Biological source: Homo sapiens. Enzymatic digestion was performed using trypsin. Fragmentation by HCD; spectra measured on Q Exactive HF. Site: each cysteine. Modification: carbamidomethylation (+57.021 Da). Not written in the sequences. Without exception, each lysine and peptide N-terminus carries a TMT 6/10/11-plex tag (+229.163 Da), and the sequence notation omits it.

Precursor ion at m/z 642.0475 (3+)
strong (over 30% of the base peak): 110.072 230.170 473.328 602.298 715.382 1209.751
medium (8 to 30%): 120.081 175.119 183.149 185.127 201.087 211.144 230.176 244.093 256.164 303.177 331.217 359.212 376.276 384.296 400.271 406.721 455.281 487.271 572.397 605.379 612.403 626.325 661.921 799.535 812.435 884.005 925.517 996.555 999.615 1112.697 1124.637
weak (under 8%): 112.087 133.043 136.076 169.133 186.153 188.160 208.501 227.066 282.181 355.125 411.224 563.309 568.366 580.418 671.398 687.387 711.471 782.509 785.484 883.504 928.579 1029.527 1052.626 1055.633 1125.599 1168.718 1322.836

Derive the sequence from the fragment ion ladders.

Precursor neutral mass is 1923.121 Da (m/z 642.0475, charge state 3+).

Reading the y ions from the C-terminus, with water plus a proton (19.018) as the start:
y1 376.276: +357.258 = K(+229.16)
y2 473.328: +97.052 = P
y? 799.535: +326.207 = a gap of unknown composition
y? 928.579: +129.044 = E
y? 999.615: +71.036 = A
y? 1112.697: +113.082 = L/I
y? 1209.751: +97.054 = P
y? 1322.836: +113.085 = L/I
Final y -> MH+: 601.29 = a gap of unknown composition

Series: b; read from: N-terminus; start: a proton (1.007):
b1 359.212: +358.205 = E with the terminal +229.16
b2 487.271: +128.059 = Q
b3 602.298: +115.027 = D
b4 715.382: +113.084 = L/I
b5 812.435: +97.053 = P
b6 925.517: +113.082 = L/I
b7 996.555: +71.038 = A
b8 1125.599: +129.044 = E

These steps get as far as EQDLPLAE[326.207]PK, leaving the gaps open. L = Leu or Ile.

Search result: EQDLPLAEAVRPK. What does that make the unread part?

Gap 326.207 -> AVR (326.207)
Peptide mass: 1923.120 Da (calculated).

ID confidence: 99%
Fragment ions: {"R-NH3 immonium": 112.087, "internal LP-CO": 183.149, "internal LA": 185.127, "internal AE": 201.087, "internal LP": 211.144, "cleaved tag": 230.170, "internal QD": 244.093, "internal PLA": 282.181, "a1": 331.217, "b1": 359.212, "y1": 376.276, "y5^2+": 400.271, "internal PLAE": 411.224, "y2": 473.328, "b2": 487.271, "b3": 602.298, "y9^2+": 605.379, "y3-NH3": 612.403, "y10^2+": 661.921, "a4": 687.387, "y4-NH3": 711.471, "b4": 715.382, "y5-NH3": 782.509, "y5": 799.535, "b5": 812.435, "b6": 925.517, "y6": 928.579, "b7": 996.555, "y7": 999.615, "y8": 1112.697, "b8": 1125.599, "y9": 1209.751, "y10": 1322.836}